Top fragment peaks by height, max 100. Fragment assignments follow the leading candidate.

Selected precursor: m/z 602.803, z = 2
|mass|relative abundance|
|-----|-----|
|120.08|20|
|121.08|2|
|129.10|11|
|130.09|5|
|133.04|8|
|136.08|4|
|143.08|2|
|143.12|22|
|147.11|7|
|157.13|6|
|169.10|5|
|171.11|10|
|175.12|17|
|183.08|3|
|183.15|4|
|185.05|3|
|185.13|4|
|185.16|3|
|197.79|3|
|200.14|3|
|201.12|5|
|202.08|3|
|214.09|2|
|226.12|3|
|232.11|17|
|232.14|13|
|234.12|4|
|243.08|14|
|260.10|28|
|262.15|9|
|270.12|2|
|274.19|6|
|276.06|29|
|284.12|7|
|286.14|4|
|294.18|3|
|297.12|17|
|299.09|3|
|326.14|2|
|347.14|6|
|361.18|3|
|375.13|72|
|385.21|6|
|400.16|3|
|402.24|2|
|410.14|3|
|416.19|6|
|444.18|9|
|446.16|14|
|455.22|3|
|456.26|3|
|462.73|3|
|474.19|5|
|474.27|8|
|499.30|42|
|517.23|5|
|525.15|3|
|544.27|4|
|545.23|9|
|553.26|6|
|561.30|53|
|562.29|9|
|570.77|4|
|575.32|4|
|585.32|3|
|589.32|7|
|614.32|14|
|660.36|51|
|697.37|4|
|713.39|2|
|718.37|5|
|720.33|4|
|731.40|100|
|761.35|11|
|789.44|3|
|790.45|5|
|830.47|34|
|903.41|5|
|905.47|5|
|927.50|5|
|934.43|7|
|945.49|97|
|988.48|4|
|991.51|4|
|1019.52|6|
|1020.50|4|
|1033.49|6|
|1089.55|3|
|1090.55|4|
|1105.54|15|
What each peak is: 133.04 -> C(cam) immonium, 143.12 -> int(VA-CO), 171.11 -> int(VA), 175.12 -> y(1), 201.12 -> int(SL), 232.11 -> a(2), 232.14 -> y(2), 260.10 -> b(2), 276.06 -> int(C(cam)D), 286.14 -> int(DVA), 347.14 -> a(3), 361.18 -> y(3), 375.13 -> b(3), 385.21 -> int(DVAV), 456.26 -> y(4)-H2O, 474.27 -> y(4), 544.27 -> y(5)-NH3, 545.23 -> b(5), 553.26 -> y(10)++, 561.30 -> y(5), 660.36 -> y(6), 713.39 -> y(7)-H2O, 731.40 -> y(7), 830.47 -> y(8), 945.49 -> y(9)
ID: VC(cam)DVAVSLEGR
Reliability: confident, 99%
Modifications: carbamidomethylation on C2; Molecular formula: C49H85N15O18S; Calculated monoisotopic mass: 1203.5918 Da; Bonds covered: 10 of 10; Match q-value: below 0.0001; Neutral mass: 1203.591 Da; Order taken from the database: none

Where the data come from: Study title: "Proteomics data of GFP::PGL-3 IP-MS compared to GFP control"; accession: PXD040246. The sample was sourced from Caenorhabditis elegans. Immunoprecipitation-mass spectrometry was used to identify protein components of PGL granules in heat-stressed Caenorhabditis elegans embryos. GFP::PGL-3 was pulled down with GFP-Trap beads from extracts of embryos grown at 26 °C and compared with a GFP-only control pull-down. Embryo extracts incubated with GFP-Trap beads, washed, boiled in SDS buffer, SDS-PAGE and in-gel digestion; nanoLC (C18, 73-min gradient) on Orbitrap Exploris 480 with FAIMS Pro (CV -45/-65), DDA, label-free quantification. Conditions of this sample: material: embryos; treatment: heat stress (26 °C); extract: GFP-Trap immunoprecipitation. The digestion used trypsin. Acquired on Orbitrap Exploris 480 with HCD.